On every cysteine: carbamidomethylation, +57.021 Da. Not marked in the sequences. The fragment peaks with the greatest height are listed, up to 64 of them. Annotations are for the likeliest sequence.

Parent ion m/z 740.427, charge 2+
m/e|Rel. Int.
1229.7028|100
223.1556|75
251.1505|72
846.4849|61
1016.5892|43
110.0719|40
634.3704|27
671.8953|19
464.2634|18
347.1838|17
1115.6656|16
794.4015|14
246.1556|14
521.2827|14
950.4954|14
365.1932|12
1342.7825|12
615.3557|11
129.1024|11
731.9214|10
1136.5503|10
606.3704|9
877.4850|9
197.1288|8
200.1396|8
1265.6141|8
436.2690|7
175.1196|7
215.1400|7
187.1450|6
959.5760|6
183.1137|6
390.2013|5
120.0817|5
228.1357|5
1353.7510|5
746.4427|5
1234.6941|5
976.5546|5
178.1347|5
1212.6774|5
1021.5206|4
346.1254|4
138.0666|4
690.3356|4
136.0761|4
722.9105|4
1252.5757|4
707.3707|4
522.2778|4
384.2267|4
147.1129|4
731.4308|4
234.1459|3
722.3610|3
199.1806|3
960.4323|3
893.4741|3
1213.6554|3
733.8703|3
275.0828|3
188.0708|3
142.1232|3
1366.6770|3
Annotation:
ion	m/z
y1	175.1196
y2	246.1556
y7	846.4849
y8	959.5760
y9	1016.5892
y10	1115.6656
y11	1229.7028
y11 2+	615.3557
y12	1342.7825
y12 2+	671.8953
b2	251.1505
b3	365.1932
b4	464.2634
b5	521.2827
b6	634.3704
b7	731.4308
b11	1234.6941
y11-NH3	1212.6774
b3-H2O	347.1838
a2	223.1556
a4	436.2690
a6	606.3704
parent-NH3 2+	731.9214
internal PV	197.1288
internal IN-CO	200.1396
internal IN	228.1357
internal INVG	384.2267
imm(H)	110.0719
imm(F)	120.0817
Sequence: HINVGIPVKFEAR (high)
PTMs: none; Calculated monoisotopic mass: 1478.8358 Da; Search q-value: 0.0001; Source protein: 5'-3' exoribonuclease 1 (XRN1, P22147); Location: 1014-1026; Stretches of unproven order: V8-E11

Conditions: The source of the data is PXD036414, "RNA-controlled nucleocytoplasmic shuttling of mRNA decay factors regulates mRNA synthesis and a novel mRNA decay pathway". The sample was sourced from Saccharomyces cerevisiae. The sample: treatment: anti-FLAG pull-down (bait Xrn1-FLAG); extract: SDS-PAGE in-gel tryptic digest. Proteolysis: trypsin. Which instrument and fragmentation? Q Exactive and HCD.